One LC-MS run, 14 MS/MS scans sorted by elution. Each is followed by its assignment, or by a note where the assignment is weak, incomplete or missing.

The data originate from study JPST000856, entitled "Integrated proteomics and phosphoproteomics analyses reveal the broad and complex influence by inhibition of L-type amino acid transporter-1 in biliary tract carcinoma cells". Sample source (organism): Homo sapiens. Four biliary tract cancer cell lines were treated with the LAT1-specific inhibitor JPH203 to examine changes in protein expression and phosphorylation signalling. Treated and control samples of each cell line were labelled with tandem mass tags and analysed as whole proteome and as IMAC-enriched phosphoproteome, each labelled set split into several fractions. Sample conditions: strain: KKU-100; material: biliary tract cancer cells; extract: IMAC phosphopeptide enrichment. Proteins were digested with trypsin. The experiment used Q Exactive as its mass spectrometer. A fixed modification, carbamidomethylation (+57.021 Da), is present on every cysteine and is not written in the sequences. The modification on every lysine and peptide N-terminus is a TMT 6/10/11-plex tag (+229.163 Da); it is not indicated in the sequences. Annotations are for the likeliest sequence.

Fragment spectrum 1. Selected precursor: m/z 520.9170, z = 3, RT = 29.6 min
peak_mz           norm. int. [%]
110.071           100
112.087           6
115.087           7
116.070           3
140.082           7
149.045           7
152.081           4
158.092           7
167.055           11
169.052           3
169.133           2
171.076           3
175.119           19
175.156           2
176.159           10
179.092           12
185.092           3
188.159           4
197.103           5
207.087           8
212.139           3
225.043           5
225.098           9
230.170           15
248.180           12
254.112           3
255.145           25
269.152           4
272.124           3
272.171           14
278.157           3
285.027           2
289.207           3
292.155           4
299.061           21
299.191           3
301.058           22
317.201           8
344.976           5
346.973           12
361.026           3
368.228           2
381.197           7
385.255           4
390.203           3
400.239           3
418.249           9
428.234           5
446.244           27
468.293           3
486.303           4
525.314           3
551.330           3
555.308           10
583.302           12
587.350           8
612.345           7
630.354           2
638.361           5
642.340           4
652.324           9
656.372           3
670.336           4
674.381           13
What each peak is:
m/z 175.119: y1 +R
m/z 272.171: y2 +P
m/z 385.255: y3 +L
m/z 486.303: y4 +T
m/z 587.350: y5 +T
m/z 674.381: y6 +S
m/z 317.201: b1 +S
m/z 446.244: b2 +E
m/z 583.302: b3 +H
m/z 292.155: b3++
m/z 158.092: y1-NH3
m/z 255.145: y2-NH3
m/z 368.228: y3-NH3
m/z 468.293: y4-H2O
m/z 656.372: y6-H2O
m/z 428.234: b2-H2O
m/z 652.324: b4-H3PO4
m/z 289.207: a1
m/z 418.249: a2
m/z 555.308: a3
m/z 197.103: int HS-CO
m/z 207.087: int HS-H2O
m/z 225.098: int HS
m/z 110.071: imm(H)
m/z 112.087: imm(R-NH3)
m/z 230.170: tag ion
Proposed peptide: SEHS[+79.9663]HSTTLPR, 65% or SEHSHS[+79.9663]TTLPR, 30%
The doubt is over which residue is modified.
Source protein: Integrin beta-4 (ITGB4, P16144); Position in protein: 1498-1508; Species: Homo sapiens

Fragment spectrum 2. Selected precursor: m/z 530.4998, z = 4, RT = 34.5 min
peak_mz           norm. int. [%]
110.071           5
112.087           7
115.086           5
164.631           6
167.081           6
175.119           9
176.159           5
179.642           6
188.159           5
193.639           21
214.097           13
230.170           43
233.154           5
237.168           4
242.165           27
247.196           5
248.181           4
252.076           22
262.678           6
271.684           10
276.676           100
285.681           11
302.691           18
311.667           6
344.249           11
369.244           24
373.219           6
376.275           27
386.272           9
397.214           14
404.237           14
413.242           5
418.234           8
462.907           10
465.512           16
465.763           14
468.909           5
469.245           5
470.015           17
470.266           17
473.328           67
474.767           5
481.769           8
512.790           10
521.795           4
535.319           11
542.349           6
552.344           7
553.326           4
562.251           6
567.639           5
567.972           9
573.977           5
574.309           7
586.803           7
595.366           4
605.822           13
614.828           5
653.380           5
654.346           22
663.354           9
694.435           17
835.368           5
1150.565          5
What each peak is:
m/z 376.275: y1 +K
m/z 473.328: y2 +P
m/z 237.168: y2++
m/z 386.272: b1 +R
m/z 193.639: b1++
m/z 242.165: b2++ +P
m/z 542.349: y3-H3PO4
m/z 552.344: b3-H3PO4
m/z 276.676: b3-H3PO4++
m/z 418.234: b6-H3PO4++
m/z 112.087: imm(R-NH3)
m/z 230.170: tag ion
Proposed peptide: RPS[+79.9663]PGEM[+15.9949]RDQS[+79.9663]PK, 99%
Source protein: Phostensin (PPP1R18, Q6NYC8); Position in protein: 123-135; Species: Homo sapiens

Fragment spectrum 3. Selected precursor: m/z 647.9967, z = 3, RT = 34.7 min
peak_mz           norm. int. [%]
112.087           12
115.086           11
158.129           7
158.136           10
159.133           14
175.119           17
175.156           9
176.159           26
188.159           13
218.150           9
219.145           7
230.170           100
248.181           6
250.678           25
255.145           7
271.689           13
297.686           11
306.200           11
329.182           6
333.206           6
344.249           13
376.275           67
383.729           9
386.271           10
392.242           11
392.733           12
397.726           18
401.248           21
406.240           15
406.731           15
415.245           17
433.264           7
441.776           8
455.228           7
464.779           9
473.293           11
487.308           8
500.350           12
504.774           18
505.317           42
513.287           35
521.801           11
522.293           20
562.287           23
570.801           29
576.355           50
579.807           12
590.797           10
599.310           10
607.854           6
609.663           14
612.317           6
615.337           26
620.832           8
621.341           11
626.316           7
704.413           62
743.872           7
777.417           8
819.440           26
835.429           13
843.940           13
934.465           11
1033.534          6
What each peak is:
m/z 376.275: y1 +K
m/z 505.317: y2 +E
m/z 576.355: y3 +A
m/z 704.413: y5 +GA
m/z 819.440: y6 +D
m/z 934.465: y7 +D
m/z 1033.534: y8 +V
m/z 386.271: b1 +R
m/z 271.689: b2++ +R
m/z 455.228: b5++ +S[+79.9663]AE
m/z 487.308: y2-H2O
m/z 306.200: b3-H3PO4++
m/z 406.240: b5-H3PO4++
m/z 513.287: b7-H3PO4++
m/z 570.801: b8-H3PO4++
m/z 599.310: b9-H3PO4++
m/z 615.337: precursor-H3PO4+++
m/z 112.087: imm(R-NH3)
m/z 230.170: tag ion
Proposed peptide: RRS[+79.9663]AEVDDGAAEK, 99%
Source protein: HEAT repeat-containing protein 5A (HEATR5A, Q86XA9); Position in protein: 1645-1657; Species: Homo sapiens

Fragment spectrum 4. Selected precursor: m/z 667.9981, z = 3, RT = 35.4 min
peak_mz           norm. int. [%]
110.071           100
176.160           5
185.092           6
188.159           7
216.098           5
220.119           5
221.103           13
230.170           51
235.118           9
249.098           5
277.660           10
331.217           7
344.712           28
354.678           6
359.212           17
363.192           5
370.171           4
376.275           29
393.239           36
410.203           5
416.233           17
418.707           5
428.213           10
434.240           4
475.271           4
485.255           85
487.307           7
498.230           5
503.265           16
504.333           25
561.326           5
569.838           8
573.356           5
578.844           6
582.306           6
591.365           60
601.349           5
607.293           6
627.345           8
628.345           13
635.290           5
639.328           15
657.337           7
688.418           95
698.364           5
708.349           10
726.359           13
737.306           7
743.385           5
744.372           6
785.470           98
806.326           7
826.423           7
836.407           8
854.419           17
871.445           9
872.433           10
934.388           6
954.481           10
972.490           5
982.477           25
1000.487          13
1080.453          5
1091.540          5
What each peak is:
m/z 376.275: y1 +K
m/z 504.333: y2 +Q
m/z 591.365: y3 +S
m/z 688.418: y4 +P
m/z 344.712: y4++
m/z 785.470: y5 +P
m/z 393.239: y5++
m/z 359.212: b1 +E
m/z 416.233: b2 +G
m/z 737.306: b5 +S[+79.9663]PG
m/z 1080.453: b8 +SQQ
m/z 487.307: y2-NH3
m/z 573.356: y3-H2O
m/z 485.255: b3-H3PO4
m/z 582.306: b4-H3PO4
m/z 639.328: b5-H3PO4
m/z 726.359: b6-H3PO4
m/z 806.326: b6-H2O
m/z 854.419: b7-H3PO4
m/z 934.388: b7-H2O
m/z 982.477: b8-H3PO4
m/z 331.217: a1
m/z 185.092: int PS
m/z 216.098: int SQ
m/z 235.118: int HP
m/z 370.171: int PGSQ
m/z 410.203: int PPSQ
m/z 498.230: int PGSQQ
m/z 635.290: int PGSQQH
m/z 110.071: imm(H)
m/z 230.170: tag ion
Proposed peptide: EGS[+79.9663]PGSQQHPPSQK, 55% or EGSPGS[+79.9663]QQHPPSQK, 45%
The doubt is over which residue is modified.
Source protein: Protein Shroom2 (SHROOM2, Q13796); Position in protein: 972-985; Species: Homo sapiens

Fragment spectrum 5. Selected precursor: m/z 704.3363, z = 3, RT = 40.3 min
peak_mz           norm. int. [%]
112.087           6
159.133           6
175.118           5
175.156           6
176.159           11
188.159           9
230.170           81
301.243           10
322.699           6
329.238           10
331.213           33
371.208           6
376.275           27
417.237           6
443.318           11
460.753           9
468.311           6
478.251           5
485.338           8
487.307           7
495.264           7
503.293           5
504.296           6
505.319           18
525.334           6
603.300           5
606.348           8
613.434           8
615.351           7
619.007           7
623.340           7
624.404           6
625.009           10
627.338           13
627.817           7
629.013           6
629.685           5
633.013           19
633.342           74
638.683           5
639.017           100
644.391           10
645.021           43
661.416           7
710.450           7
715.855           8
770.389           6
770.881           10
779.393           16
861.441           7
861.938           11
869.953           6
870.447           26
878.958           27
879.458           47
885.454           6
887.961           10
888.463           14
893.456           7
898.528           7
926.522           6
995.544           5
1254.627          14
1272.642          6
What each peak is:
m/z 376.275: y1 +K
m/z 505.319: y2 +E
m/z 661.416: y3 +R
m/z 331.213: y3++
m/z 417.237: y5++ +GD
m/z 460.753: y6++ +S
m/z 329.238: b1 +V
m/z 485.338: b2 +R
m/z 487.307: y2-H2O
m/z 644.391: y3-NH3
m/z 322.699: y3-NH3++
m/z 495.264: y7-H3PO4++
m/z 603.300: y9-H3PO4++
m/z 468.311: b2-NH3
m/z 525.334: b3-NH3
m/z 624.404: b4-NH3
m/z 710.450: b5-H3PO4
m/z 926.522: b7-H3PO4
m/z 301.243: a1
m/z 112.087: imm(R-NH3)
m/z 230.170: tag ion
Proposed peptide: VRGVS[+79.9663]SES[+79.9663]SGDREK, 75% or VRGVS[+79.9663]SESS[+79.9663]GDREK, 15%
The doubt is over which residue is modified.
Source protein: Splicing factor 3B subunit 2 (SF3B2, Q13435); Position in protein: 339-352; Species: Homo sapiens

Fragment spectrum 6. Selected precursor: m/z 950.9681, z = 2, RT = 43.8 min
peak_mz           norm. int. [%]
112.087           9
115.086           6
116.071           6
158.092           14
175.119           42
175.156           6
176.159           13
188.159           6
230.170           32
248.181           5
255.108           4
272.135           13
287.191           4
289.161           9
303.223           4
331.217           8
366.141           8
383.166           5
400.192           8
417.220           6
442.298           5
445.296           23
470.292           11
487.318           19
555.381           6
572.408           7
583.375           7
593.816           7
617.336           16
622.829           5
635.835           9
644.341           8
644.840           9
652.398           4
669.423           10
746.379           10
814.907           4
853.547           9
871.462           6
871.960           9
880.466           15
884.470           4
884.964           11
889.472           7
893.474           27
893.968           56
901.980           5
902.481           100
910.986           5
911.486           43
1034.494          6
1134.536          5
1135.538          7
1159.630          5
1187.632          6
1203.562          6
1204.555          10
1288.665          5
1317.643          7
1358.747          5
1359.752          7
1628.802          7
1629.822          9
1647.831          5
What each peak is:
m/z 175.119: y1 +R
m/z 289.161: y2 +N
m/z 417.220: y3 +Q
m/z 617.336: y5 +TV
m/z 746.379: y6 +E
m/z 1134.536: y10
m/z 331.217: b1 +T
m/z 487.318: b2 +R
m/z 158.092: y1-NH3
m/z 272.135: y2-NH3
m/z 400.192: y3-NH3
m/z 1203.562: y11-H3PO4
m/z 470.292: b2-NH3
m/z 583.375: b3-NH3
m/z 669.423: b4-H3PO4
m/z 593.816: b9-H3PO4++
m/z 644.341: b10-H3PO4++
m/z 303.223: a1
m/z 572.408: a3
m/z 901.980: precursor-H3PO4++
m/z 112.087: imm(R-NH3)
m/z 230.170: tag ion
m/z 644.840: b10-H3PO4++ iso1
Proposed peptide: TRLS[+79.9663]TASEETVQNR, 95%
Source protein: WD repeat-containing protein 62 (WDR62, O43379); Position in protein: 46-59; Species: Homo sapiens

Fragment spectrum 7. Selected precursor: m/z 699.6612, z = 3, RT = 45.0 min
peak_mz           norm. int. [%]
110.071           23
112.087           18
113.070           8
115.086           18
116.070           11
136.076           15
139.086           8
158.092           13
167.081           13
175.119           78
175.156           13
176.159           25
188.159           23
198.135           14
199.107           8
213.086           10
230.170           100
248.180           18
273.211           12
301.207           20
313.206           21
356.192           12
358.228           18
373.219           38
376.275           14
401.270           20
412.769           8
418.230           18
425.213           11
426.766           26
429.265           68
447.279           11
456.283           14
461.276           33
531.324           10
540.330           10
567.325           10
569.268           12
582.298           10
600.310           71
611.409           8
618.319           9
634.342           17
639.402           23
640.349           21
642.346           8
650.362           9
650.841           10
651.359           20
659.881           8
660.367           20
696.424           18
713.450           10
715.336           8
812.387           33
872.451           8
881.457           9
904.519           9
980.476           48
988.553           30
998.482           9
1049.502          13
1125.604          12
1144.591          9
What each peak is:
m/z 175.119: y1 +R
m/z 373.219: y3 +PT
m/z 301.207: b1 +A
m/z 358.228: b2 +G
m/z 429.265: b3 +A
m/z 639.402: b5 +PL
m/z 696.424: b6 +G
m/z 426.766: b7++ +R
m/z 158.092: y1-NH3
m/z 356.192: y3-NH3
m/z 600.310: y6-H3PO4
m/z 715.336: y7-H3PO4
m/z 812.387: y8-H3PO4
m/z 980.476: y10-H3PO4
m/z 461.276: b8-H3PO4++
m/z 651.359: b12-H3PO4++
m/z 273.211: a1
m/z 401.270: a3
m/z 611.409: a5
m/z 199.107: int PT
m/z 213.086: int PD
m/z 112.087: imm(R-NH3)
m/z 230.170: tag ion
Proposed peptide: AGAPLGRS[+79.9663]PAPDSAS[+79.9663]PTR, 90% or AGAPLGRS[+79.9663]PAPDS[+79.9663]ASPTR, 10%
The doubt is over which residue is modified.
Source protein: T-box transcription factor TBX2 (TBX2, Q13207); Position in protein: 372-389; Species: Homo sapiens

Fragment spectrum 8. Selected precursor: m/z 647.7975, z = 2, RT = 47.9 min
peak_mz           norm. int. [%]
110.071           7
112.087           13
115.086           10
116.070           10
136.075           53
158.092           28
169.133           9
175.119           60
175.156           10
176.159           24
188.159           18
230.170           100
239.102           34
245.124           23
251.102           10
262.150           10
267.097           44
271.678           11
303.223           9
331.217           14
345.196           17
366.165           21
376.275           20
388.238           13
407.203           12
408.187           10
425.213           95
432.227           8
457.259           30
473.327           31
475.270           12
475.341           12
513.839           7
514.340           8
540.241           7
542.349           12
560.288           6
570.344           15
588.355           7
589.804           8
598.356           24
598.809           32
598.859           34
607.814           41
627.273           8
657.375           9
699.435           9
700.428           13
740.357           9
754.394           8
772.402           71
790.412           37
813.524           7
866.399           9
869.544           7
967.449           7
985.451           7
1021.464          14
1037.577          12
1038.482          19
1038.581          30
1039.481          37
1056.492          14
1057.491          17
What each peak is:
m/z 175.119: y1 +R
m/z 262.150: y2 +S
m/z 425.213: y3 +Y
m/z 540.241: y4 +D
m/z 627.273: y5 +S
m/z 740.357: y6 +L
m/z 331.217: b1 +T
m/z 388.238: b2 +G
m/z 158.092: y1-NH3
m/z 245.124: y2-NH3
m/z 407.203: y3-H2O
m/z 408.187: y3-NH3
m/z 866.399: y8-H3PO4
m/z 457.259: b3-H3PO4
m/z 570.344: b4-H3PO4
m/z 657.375: b5-H3PO4
m/z 772.402: b6-H3PO4
m/z 303.223: a1
m/z 598.809: precursor-H3PO4++
m/z 112.087: imm(R-NH3)
m/z 136.075: imm(Y)
m/z 230.170: tag ion
Proposed peptide: TGS[+79.9663]LSDYSR, 85% or TGSLS[+79.9663]DYSR, 15%
The doubt is over which residue is modified.
Source protein: Krueppel-like factor 13 (KLF13, Q9Y2Y9); Position in protein: 266-274; Species: Homo sapiens

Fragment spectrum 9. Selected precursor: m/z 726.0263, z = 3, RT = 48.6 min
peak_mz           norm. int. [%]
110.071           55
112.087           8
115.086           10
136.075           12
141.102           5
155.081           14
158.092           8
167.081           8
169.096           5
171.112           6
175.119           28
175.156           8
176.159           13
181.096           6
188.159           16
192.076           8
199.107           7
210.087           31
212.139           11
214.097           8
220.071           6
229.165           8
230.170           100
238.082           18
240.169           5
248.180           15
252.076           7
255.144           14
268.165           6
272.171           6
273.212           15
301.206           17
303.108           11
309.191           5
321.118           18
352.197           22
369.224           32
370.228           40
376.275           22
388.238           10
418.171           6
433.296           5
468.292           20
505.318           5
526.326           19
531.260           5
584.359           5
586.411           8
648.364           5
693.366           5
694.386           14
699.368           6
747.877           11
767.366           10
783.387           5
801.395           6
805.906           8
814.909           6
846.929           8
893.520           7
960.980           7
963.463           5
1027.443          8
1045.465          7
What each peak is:
m/z 175.119: y1 +R
m/z 272.171: y2 +P
m/z 369.224: y3 +P
m/z 468.292: y4 +V
m/z 694.386: y6 +PE
m/z 526.326: y7++ +K
m/z 648.364: y9++ +ED
m/z 301.206: b1 +A
m/z 158.092: y1-NH3
m/z 255.144: y2-NH3
m/z 352.197: y3-NH3
m/z 370.228: b2-H3PO4
m/z 783.387: b6-H3PO4
m/z 1027.443: b8-H3PO4
m/z 805.906: b11-H3PO4++
m/z 273.212: a1
m/z 693.366: precursor-H3PO4+++
m/z 584.359: int KPE
m/z 112.087: imm(R-NH3)
m/z 230.170: tag ion
Proposed peptide: AS[+79.9663]PNSDEDKPEVPPR, 55% or ASPNS[+79.9663]DEDKPEVPPR, 40%
The doubt is over which residue is modified.
Source protein: ERBB receptor feedback inhibitor 1 (ERRFI1, Q9UJM3); Position in protein: 272-286; Species: Homo sapiens

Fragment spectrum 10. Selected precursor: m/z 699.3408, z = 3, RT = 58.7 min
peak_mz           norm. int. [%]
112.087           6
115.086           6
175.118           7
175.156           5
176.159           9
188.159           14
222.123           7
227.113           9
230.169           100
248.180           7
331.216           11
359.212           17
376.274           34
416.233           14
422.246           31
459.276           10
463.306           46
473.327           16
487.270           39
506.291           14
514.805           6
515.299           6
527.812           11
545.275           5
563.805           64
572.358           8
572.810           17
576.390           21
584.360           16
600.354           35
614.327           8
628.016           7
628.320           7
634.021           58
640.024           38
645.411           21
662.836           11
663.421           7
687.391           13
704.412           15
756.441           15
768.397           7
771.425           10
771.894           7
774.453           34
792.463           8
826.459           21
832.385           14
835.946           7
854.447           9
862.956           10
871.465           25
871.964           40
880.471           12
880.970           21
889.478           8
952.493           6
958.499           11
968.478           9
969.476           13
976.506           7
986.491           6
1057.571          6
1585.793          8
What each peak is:
m/z 376.274: y1 +K
m/z 463.306: y2 +S
m/z 576.390: y3 +L
m/z 359.212: b1 +E
m/z 416.233: b2 +G
m/z 487.270: b3 +A
m/z 600.354: b4 +L
m/z 687.391: b5 +S
m/z 422.246: b6++ +R
m/z 645.411: y4-H3PO4
m/z 774.453: y5-H3PO4
m/z 889.478: y6-H3PO4
m/z 832.385: y12-NH3++
m/z 826.459: b6-NH3
m/z 506.291: b8-H3PO4++
m/z 563.805: b9-H3PO4++
m/z 628.320: b10-H3PO4++
m/z 331.216: a1
m/z 459.276: a3
m/z 572.358: a4
m/z 112.087: imm(R-NH3)
m/z 230.169: tag ion
Proposed peptide: EGALSRVS[+79.9663]DES[+79.9663]LSK, 99%
Source protein: Sodium-dependent phosphate transporter 2 (SLC20A2, Q08357); Position in protein: 249-262; Species: Homo sapiens

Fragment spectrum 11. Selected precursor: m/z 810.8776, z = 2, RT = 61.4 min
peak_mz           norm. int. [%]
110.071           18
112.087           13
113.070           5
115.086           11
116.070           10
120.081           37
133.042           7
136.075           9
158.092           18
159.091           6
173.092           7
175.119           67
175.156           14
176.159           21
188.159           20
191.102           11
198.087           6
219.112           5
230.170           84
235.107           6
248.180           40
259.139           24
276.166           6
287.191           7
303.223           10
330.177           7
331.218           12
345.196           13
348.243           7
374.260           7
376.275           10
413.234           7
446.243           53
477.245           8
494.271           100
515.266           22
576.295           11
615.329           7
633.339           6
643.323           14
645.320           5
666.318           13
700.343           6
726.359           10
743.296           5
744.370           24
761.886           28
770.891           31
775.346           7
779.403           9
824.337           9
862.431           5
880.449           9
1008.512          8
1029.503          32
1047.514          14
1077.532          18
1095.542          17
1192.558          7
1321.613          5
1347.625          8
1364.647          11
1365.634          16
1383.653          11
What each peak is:
m/z 175.119: y1 +R
m/z 276.166: y2 +T
m/z 494.271: y4 +FA
m/z 666.318: y6 +GD
m/z 779.403: y7 +I
m/z 880.449: y8 +T
m/z 1008.512: y9 +Q
m/z 331.218: b1 +T
m/z 446.243: b2 +D
m/z 158.092: y1-NH3
m/z 259.139: y2-NH3
m/z 330.177: y3-NH3
m/z 477.245: y4-NH3
m/z 1077.532: y10-H3PO4
m/z 1192.558: y11-H3PO4
m/z 515.266: b3-H3PO4
m/z 643.323: b4-H3PO4
m/z 744.370: b5-H3PO4
m/z 824.337: b5-H2O
m/z 1029.503: b8-H3PO4
m/z 303.223: a1
m/z 761.886: precursor-H3PO4++
m/z 173.092: int AT
m/z 219.112: int FA
m/z 112.087: imm(R-NH3)
m/z 120.081: imm(F)
m/z 230.170: tag ion
Proposed peptide: TDS[+79.9663]QTIGDFATR, 99%
Source protein: Isoform 2 of GRB2-associated-binding protein 1 (GAB1, Q13480-2); Position in protein: 545-556; Species: Homo sapiens

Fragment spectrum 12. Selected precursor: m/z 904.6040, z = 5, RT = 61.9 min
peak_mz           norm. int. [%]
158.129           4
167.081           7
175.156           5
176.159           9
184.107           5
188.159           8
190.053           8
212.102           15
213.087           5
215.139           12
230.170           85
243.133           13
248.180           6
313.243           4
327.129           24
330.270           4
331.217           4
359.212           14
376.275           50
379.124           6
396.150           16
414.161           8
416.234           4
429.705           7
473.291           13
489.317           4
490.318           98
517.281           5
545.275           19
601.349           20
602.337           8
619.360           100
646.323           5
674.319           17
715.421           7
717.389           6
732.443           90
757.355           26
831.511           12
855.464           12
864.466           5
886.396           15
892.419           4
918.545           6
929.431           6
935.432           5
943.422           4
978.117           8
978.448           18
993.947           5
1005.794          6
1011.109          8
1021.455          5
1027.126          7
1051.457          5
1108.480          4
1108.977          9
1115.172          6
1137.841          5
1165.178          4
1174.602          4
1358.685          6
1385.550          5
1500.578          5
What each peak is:
m/z 376.275: y1 +K
m/z 490.318: y2 +N
m/z 619.360: y3 +E
m/z 732.443: y4 +L
m/z 831.511: y5 +V
m/z 918.545: y6 +S
m/z 359.212: b1 +E
m/z 416.234: b2 +G
m/z 545.275: b3 +E
m/z 674.319: b4 +E
m/z 473.291: y2-NH3
m/z 601.349: y3-H2O
m/z 602.337: y3-NH3
m/z 715.421: y4-NH3
m/z 757.355: b5-H3PO4
m/z 886.396: b6-H3PO4
m/z 943.422: b7-H3PO4
m/z 331.217: a1
m/z 646.323: a4
m/z 184.107: int PN-CO
m/z 212.102: int PN
m/z 215.139: int LE-CO
m/z 243.133: int LE
m/z 327.129: int PND
m/z 414.161: int PNDS
m/z 230.170: tag ion
Proposed peptide: EGEET[+79.9663]EGS[+79.9663]EEDDKENDKTEEM[+15.9949]PNDSVLENK, 55% or EGEET[+79.9663]EGSEEDDKENDKT[+79.9663]EEM[+15.9949]PNDSVLENK, 25% or EGEETEGS[+79.9663]EEDDKENDKT[+79.9663]EEM[+15.9949]PNDSVLENK, 5%
The doubt is over which residue is modified.
Source protein: Nuclear autoantigenic sperm protein (NASP, P49321); Position in protein: 473-502; Species: Homo sapiens

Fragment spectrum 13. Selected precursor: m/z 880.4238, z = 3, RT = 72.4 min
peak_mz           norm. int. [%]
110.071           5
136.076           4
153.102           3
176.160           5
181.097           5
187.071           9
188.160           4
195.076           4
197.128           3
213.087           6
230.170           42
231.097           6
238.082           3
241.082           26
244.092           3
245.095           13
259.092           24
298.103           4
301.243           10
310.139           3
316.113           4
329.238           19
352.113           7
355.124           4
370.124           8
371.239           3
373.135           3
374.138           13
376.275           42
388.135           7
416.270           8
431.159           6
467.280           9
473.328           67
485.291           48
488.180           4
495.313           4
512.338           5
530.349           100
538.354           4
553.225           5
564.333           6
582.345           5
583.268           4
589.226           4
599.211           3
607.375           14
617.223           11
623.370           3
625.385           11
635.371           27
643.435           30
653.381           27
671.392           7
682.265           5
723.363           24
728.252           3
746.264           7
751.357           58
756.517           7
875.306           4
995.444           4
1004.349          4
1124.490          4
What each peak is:
m/z 376.275: y1 +K
m/z 473.328: y2 +P
m/z 530.349: y3 +G
m/z 643.435: y4 +L
m/z 756.517: y5 +L
m/z 329.238: b1 +V
m/z 416.270: b2 +S
m/z 583.268: b3 +S[+79.9663]
m/z 751.357: b5 +PA
m/z 995.444: b7 +PM[+15.9949]
m/z 1124.490: b8 +E
m/z 512.338: y3-H2O
m/z 485.291: b3-H3PO4
m/z 582.345: b4-H3PO4
m/z 653.381: b5-H3PO4
m/z 301.243: a1
m/z 723.363: a5
m/z 187.071: int EG
m/z 231.097: int EE-CO
m/z 241.082: int EE-H2O
m/z 244.092: int EGG
m/z 245.095: int PM[+15.9949]
m/z 259.092: int EE
m/z 298.103: int GEE-H2O
m/z 316.113: int GEE
m/z 370.124: int EEE-H2O
m/z 373.135: int EGGE
m/z 374.138: int PM[+15.9949]E
m/z 388.135: int EEE
m/z 431.159: int PM[+15.9949]EG
m/z 488.180: int PM[+15.9949]EGG
m/z 617.223: int PM[+15.9949]EGGE
m/z 230.170: tag ion
Proposed peptide: VSS[+79.9663]PAPM[+15.9949]EGGEEEEELLGPK, 98%
Source protein: AT-rich interactive domain-containing protein 1A (ARID1A, O14497); Position in protein: 1753-1772; Species: Homo sapiens

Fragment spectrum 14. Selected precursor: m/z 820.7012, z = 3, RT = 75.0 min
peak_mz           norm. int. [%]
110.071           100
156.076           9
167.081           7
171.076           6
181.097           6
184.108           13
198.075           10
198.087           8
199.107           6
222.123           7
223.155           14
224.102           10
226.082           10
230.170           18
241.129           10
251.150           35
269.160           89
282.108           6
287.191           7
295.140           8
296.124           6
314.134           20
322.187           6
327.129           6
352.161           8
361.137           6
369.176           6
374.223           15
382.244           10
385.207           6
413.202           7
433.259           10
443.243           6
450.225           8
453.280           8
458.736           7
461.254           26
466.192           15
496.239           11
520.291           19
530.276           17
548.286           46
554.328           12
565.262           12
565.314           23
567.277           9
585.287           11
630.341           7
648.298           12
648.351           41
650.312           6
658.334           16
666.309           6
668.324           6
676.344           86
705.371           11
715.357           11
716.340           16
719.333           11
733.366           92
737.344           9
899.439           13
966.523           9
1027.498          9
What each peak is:
m/z 269.160: y2 +HL
m/z 382.244: y3 +I
m/z 453.280: y4 +A
m/z 554.328: y5 +T
m/z 966.523: y9
m/z 287.191: b1 +G
m/z 374.223: b2 +S
m/z 461.254: b3 +S
m/z 548.286: b4 +S
m/z 676.344: b5 +Q
m/z 733.366: b6 +G
m/z 251.150: y2-H2O
m/z 565.262: y10-H2O++
m/z 443.243: b3-H2O
m/z 530.276: b4-H2O
m/z 658.334: b5-H2O
m/z 715.357: b6-H2O
m/z 716.340: b6-NH3
m/z 899.439: b8-H3PO4
m/z 1027.498: b9-H3PO4
m/z 433.259: a3
m/z 520.291: a4
m/z 648.351: a5
m/z 705.371: a6
m/z 181.097: int PT-H2O
m/z 199.107: int PT
m/z 296.124: int PTD-H2O
m/z 314.134: int PTD
m/z 322.187: int AIH
m/z 413.202: int PTDV
m/z 585.287: int PTDVTA
m/z 110.071: imm(H)
m/z 230.170: tag ion
Proposed peptide: GSSSQGPS[+79.9663]QTST[+79.9663]PTDVTAIHL, 55% or GSSSQGPS[+79.9663]QTS[+79.9663]TPTDVTAIHL, 15% or GSSSQGPS[+79.9663]QT[+79.9663]STPTDVTAIHL, 10% or GSSSQGPSQTS[+79.9663]T[+79.9663]PTDVTAIHL, 5%
The doubt is over which residue is modified.
Source protein: G1/S-specific cyclin-D3 (CCND3, P30281); Position in protein: 272-292; Species: Homo sapiens